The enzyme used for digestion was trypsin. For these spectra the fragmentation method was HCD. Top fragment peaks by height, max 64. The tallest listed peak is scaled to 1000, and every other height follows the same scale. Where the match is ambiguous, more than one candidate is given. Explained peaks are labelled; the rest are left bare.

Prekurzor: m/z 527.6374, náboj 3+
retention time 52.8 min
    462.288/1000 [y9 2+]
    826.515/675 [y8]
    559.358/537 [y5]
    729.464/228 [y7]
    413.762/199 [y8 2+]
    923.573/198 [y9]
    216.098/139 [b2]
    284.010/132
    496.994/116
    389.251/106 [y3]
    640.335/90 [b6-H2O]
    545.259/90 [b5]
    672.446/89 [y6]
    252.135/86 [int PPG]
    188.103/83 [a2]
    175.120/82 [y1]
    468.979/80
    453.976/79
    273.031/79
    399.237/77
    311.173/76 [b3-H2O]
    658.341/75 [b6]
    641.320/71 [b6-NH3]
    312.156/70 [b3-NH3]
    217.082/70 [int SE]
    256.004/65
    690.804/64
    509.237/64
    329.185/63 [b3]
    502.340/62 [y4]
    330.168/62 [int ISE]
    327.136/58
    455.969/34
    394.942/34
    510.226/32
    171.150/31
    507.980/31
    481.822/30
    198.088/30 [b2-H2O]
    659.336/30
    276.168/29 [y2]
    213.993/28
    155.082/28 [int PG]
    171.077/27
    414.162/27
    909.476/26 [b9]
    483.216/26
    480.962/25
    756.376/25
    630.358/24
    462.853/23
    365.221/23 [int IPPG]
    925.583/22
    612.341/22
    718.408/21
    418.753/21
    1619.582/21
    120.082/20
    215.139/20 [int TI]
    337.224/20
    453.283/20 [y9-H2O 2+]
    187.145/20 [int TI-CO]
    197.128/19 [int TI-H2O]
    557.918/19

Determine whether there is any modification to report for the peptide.
No reportable modification.

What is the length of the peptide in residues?
Its length is 15 residues.

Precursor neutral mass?
Computed: 1579.890 Da. Method: (m/z − 1.00728) × 3.

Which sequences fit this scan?
1. NTISEIPPGIGLLTR, probability 99%